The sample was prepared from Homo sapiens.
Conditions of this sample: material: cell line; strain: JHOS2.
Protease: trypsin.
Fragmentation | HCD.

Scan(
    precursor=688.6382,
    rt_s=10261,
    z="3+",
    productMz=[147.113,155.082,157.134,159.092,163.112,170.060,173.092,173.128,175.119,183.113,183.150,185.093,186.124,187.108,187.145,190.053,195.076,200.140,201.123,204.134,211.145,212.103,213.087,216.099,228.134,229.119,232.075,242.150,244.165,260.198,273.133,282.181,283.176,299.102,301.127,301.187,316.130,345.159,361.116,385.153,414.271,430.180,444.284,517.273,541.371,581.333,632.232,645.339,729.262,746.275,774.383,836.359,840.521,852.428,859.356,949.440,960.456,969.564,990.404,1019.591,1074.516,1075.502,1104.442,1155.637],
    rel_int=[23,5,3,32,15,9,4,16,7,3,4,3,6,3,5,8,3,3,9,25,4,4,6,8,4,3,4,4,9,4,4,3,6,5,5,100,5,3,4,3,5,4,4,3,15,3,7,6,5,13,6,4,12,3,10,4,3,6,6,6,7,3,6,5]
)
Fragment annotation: 147.113 (y1), 155.082 (int. PG), 159.092 (immonium W), 183.150 (int. IP-28), 185.093 (int. PD-28), 186.124 (y2-18), 187.108 (y2-17), 195.076 (b2-17), 200.140 (int. NL-28), 204.134 (y2), 211.145 (int. IP), 212.103 (b2), 213.087 (int. PD), 228.134 (int. NL), 232.075 (int. C[+57.0215]A), 282.181 (int. AIP), 283.176 (y3-18), 301.187 (y3), 316.130 (int. WE), 345.159 (int. C[+57.0215]AI), 361.116 (int. EC[+57.0215]A), 414.271 (y4), 632.232 (b6), 645.339 (y6), 746.275 (b7), 774.383 (y7), 859.356 (b8), 960.456 (y8), 990.404 (b9), 1104.442 (b10)
Likeliest peptide: NPDGTM[+15.9949]NLMNWEC[+57.0215]AIPGK
Estimated confidence: very strong, 99%
Modifications: oxidation on M6 and carbamidomethylation on C13
Precursor error: +0.8 ppm
Species: Homo sapiens
Observed mass: 2062.893 Da
Order not shown by the fragments: N1-P2, D3-M6, C13-A14